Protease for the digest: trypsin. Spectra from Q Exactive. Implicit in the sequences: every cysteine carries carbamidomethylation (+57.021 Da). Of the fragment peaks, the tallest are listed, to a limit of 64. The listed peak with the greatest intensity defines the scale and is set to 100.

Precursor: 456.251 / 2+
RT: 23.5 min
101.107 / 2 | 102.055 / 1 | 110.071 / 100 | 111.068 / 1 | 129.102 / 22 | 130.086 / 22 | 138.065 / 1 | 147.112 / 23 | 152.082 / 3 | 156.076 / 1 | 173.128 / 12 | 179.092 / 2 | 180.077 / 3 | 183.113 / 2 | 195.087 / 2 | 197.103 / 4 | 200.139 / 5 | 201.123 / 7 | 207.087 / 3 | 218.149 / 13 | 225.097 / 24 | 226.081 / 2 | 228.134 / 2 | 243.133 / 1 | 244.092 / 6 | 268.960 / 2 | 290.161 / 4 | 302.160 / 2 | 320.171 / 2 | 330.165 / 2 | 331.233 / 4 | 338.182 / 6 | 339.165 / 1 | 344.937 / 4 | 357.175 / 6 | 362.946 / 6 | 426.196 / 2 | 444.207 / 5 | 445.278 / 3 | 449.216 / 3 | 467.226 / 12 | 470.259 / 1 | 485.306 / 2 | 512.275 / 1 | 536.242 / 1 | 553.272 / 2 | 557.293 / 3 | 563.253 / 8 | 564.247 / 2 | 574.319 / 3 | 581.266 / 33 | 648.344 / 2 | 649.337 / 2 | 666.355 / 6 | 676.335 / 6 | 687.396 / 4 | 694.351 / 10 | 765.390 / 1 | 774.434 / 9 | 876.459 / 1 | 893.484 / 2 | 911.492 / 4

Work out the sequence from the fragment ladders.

The precursor has m/z 456.251 and charge 2+, which gives a neutral mass of 910.487 Da.

Series: y; read from: C-terminus; start: water plus a proton (19.018):
y1 147.112: +128.094 = K
y2 218.149: +71.037 = A
y3 331.233: +113.084 = L/I
y4 445.278: +114.045 = N
y5 574.319: +129.041 = E
y6 687.396: +113.077 = L/I
y7 774.434: +87.038 = S
What is left from the last y ion to MH+: 137.06 = H

b series, reading in from the N-terminus, initial value a proton (1.007):
b2 225.097: +224.090 = possibly H + S (order not shown)
b3 338.182: +113.085 = L/I
b4 467.226: +129.044 = E
b5 581.266: +114.040 = N
b6 694.351: +113.085 = L/I
b7 765.390: +71.039 = A
Between the last b ion and the whole peptide (MH+ - H2O): 128.09 = K

matched_peptide = HSIENLAK; calculated_mass = 910.487 Da. The mass differences alone cannot distinguish L from I.

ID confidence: 99%
Peak identities: 101.107 -> immonium K, 102.055 -> immonium E, 110.071 -> immonium H, 129.102 -> y1-H2O, 130.086 -> y1-NH3, 147.112 -> y1, 197.103 -> a2, 200.139 -> y2-H2O, 201.123 -> y2-NH3, 207.087 -> b2-H2O, 218.149 -> y2, 225.097 -> b2, 226.081 -> int EN-H2O, 228.134 -> int NL, 243.133 -> int IE, 244.092 -> int EN, 320.171 -> b3-H2O, 330.165 -> int SIE, 331.233 -> y3, 338.182 -> b3, 339.165 -> b6-NH3++, 357.175 -> int IEN, 444.207 -> int SIEN, 445.278 -> y4, 449.216 -> b4-H2O, 467.226 -> b4, 470.259 -> int IENL, 553.272 -> a5, 557.293 -> y5-NH3, 563.253 -> b5-H2O, 574.319 -> y5, 581.266 -> b5, 666.355 -> a6, 676.335 -> b6-H2O, 687.396 -> y6, 694.351 -> b6, 765.390 -> b7, 774.434 -> y7, 911.492 -> prec